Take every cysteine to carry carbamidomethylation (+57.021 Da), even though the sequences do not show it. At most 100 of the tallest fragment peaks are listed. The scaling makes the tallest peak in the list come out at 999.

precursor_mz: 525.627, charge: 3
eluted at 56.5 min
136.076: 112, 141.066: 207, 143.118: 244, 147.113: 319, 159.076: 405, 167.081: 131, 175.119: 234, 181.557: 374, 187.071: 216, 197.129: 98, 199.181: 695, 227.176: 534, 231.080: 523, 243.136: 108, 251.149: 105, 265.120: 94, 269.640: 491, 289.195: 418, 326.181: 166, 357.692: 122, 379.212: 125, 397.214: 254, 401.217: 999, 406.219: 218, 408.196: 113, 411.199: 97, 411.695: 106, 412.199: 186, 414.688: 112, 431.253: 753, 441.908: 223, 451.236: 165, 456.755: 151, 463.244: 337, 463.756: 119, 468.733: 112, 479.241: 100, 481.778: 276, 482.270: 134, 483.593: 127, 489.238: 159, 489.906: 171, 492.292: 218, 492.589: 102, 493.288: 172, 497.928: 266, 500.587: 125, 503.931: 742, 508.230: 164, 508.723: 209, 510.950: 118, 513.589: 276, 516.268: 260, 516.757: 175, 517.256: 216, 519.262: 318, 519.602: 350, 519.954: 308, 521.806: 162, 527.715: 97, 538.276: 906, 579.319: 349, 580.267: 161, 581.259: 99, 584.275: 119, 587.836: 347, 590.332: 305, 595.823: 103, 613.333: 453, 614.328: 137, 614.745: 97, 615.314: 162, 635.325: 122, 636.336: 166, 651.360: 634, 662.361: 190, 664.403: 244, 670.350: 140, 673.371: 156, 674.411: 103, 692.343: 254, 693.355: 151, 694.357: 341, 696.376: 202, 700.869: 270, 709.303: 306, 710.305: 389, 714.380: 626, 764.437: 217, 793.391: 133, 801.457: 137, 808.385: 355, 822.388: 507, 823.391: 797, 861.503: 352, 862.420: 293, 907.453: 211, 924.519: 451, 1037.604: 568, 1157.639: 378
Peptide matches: {"REVVETPLLHPER": "almost certain, 99%"}
Mods: none
Molecular formula: C69H115N21O21
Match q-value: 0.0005
Protein's organism: Mus musculus
Observed mass: 1573.859 Da
Labelled peaks: y1 175.12 | y4(2+) 269.64 | y5(2+) 326.18 | b6(2+) 357.69 | b7-18(2+) 397.21 | y3 401.22 | b7(2+) 406.22 | y7(2+) 431.25 | y8(2+) 481.78 | precursor-17(3+) 519.95 | y4 538.28 | b10-17(2+) 579.32 | b10(2+) 587.84 | y10(2+) 595.82 | b5 613.33 | y5 651.36 | b6-18 696.38 | b12(2+) 700.87 | b6 714.38 | y6 764.44 | y7 861.50 | b8 924.52 | b9 1037.60 | b10-17 1157.64

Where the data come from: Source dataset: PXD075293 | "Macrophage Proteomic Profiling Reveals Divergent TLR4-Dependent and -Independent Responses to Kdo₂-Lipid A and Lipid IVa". Organism: Mus musculus. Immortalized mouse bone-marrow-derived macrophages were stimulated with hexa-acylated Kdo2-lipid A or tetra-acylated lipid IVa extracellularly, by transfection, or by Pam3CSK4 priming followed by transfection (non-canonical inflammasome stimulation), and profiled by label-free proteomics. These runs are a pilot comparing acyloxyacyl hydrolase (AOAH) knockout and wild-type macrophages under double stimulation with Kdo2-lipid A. Sample conditions: strain: immortalized bone-marrow-derived macrophages (iBMDM); material: cells; genotype: wild type; treatment: Pam3CSK4 priming then transfected Kdo2-lipid A (double stimulation); time: 6 h priming then 24 h transfection. Proteolysis was carried out with trypsin. These are HCD spectra acquired on LTQ Orbitrap Elite.